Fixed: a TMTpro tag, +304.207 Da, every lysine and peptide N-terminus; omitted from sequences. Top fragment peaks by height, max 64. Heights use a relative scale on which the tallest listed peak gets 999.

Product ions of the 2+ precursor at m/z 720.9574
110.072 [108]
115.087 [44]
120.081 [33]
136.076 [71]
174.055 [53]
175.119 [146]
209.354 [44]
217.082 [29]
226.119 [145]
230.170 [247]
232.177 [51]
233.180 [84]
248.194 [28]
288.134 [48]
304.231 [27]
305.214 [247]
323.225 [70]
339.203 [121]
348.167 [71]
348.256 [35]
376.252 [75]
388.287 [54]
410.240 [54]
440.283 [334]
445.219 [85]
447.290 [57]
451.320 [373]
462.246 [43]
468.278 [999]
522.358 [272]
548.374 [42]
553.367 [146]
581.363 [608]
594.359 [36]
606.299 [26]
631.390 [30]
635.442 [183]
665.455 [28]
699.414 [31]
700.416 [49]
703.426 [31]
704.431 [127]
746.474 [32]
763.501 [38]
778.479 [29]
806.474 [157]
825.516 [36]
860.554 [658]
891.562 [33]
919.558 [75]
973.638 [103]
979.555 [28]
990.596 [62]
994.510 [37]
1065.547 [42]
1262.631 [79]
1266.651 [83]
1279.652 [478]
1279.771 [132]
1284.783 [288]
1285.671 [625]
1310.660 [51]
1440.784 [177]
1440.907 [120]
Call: YLPQLAK
Confidence: 60%
Next best: YIPQLAK (40%)
These differ only by I and L, which have the same mass.
Measured neutral mass: 1439.900 Da
Fragment annotation (first sequence):
- y1, 451.32
- y2, 522.36
- y3, 635.44
- y4, 763.50
- y5, 860.55
- y6, 973.64
- b1, 468.28
- b2, 581.36
- b4, 806.47
- b5, 919.56
- b6, 990.60
- y4-NH3, 746.47
- a1, 440.28
- a2, 553.37
- a4, 778.48
- a5, 891.56
- precursor, 1440.91
- internal PQ, 226.12
- internal LPQ, 339.20
- internal PQLA, 410.24
- immonium Y, 136.08
- intact tag, 305.21

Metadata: Species of origin: Homo sapiens. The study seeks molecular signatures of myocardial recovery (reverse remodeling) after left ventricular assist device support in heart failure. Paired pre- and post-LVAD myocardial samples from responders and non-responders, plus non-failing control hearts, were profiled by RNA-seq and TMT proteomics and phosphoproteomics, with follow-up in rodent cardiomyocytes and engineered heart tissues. Digest: trypsin. The peptides were measured on Q Exactive HF-X. Multiply charged fragments may be listed at their singly charged m/z, since the data were charge-deconvoluted.